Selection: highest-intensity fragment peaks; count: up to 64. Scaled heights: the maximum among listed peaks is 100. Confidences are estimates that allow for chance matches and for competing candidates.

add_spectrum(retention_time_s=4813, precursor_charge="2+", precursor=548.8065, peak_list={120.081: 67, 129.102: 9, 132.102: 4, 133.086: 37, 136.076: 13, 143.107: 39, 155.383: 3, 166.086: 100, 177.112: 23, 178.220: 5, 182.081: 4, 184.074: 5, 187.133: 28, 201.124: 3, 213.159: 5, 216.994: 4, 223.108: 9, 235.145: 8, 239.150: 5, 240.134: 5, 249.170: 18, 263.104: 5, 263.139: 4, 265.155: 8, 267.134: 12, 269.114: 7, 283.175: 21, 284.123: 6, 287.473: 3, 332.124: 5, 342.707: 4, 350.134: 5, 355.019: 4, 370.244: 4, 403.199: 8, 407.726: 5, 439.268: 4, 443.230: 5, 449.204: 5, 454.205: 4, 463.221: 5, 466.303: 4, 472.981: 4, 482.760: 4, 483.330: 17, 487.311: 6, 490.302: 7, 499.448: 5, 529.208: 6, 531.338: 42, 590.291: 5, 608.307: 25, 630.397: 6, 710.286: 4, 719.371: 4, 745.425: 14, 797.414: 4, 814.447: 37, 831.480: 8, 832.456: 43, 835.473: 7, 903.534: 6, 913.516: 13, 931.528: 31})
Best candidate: KQLIFDSVF 0.99
Precursor error: +1.8 ppm
Share of listed intensity explained: 47%
Cleavages seen: 6 of 8
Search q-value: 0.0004
Taxon: Homo sapiens
Observed mass: 1095.598 Da
Residues the ladder does not order: K1-L3
Assigned peaks: 166.09 [y1], 265.16 [y2], 370.24 [b3], 483.33 [b4], 630.40 [b5], 745.43 [b6], 832.46 [b7], 931.53 [b8], 449.20 [y4-H2O], 239.15 [b2-H2O], 240.13 [b2-NH3], 466.30 [b4-NH3], 814.45 [b7-H2O], 407.73 [b7-H2O(2+)], 913.52 [b8-H2O], 903.53 [a8], 263.10 [internal FD], 332.12 [internal FDS-H2O], 350.13 [internal FDS], 463.22 [internal IFDS], 120.08 [imm F]
Looks chimeric with: VYKVPPFTF (2+, m/z 549.31): 263.14 [b2], 267.13 [y2], 490.30 [b4], 608.31 [y5], 831.48 [b7], 835.47 [y7]

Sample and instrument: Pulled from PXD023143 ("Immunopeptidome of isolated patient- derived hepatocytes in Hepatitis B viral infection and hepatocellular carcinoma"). Sample from Homo sapiens. Sample conditions: extract: HLA-I bound peptides (immunoprecipitation). No protease was added before measurement. MS/MS on Orbitrap Fusion Lumos, fragmentation by HCD.